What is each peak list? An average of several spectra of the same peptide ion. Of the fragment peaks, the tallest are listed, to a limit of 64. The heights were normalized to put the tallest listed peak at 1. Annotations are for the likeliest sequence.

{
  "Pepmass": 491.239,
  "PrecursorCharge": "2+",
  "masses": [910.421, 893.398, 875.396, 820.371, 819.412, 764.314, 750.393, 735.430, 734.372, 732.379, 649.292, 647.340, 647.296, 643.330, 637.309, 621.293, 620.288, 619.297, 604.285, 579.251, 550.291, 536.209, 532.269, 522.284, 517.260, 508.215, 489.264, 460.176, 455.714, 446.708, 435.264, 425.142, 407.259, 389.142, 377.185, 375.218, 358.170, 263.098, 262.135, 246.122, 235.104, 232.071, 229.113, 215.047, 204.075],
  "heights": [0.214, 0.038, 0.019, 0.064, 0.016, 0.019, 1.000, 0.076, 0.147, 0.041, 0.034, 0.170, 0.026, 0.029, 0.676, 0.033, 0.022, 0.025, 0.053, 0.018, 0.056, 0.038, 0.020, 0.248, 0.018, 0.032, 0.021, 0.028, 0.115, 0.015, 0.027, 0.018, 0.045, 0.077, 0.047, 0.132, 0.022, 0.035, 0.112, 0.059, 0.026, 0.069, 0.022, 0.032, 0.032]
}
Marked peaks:
m/z 262.135: y2 +DK
m/z 375.218: y3 +L
m/z 522.284: y4 +F
m/z 637.309: y5 +D
m/z 750.393: y6 +L
m/z 910.421: y7 +C(+57.02)
m/z 455.714: y7 2+
m/z 232.071: b2 +AC(+57.02)
m/z 460.176: b4 +LD
m/z 619.297: y5-H2O
m/z 620.288: y5-NH3
m/z 732.379: y6-H2O
m/z 893.398: y7-NH3
m/z 446.708: y7-H2O 2+
m/z 204.075: a2
m/z 229.113: int LD
m/z 235.104: int DF-CO
m/z 263.098: int DF
m/z 389.142: int C(+57.02)LD
m/z 489.264: int LDFL
m/z 536.209: int C(+57.02)LDF
Best candidate: AC(+57.02)LDFLDK
Confidence in the match: firm
Modified residues: carbamidomethylation on C2 | Theoretical neutral mass: 980.4637 Da | Explained intensity: 73% | Cleavages seen: 6 of 7 | Residues the ladder does not order: D7-K8

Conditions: Material from Zea mays was analysed. The data were collected using CID fragmentation.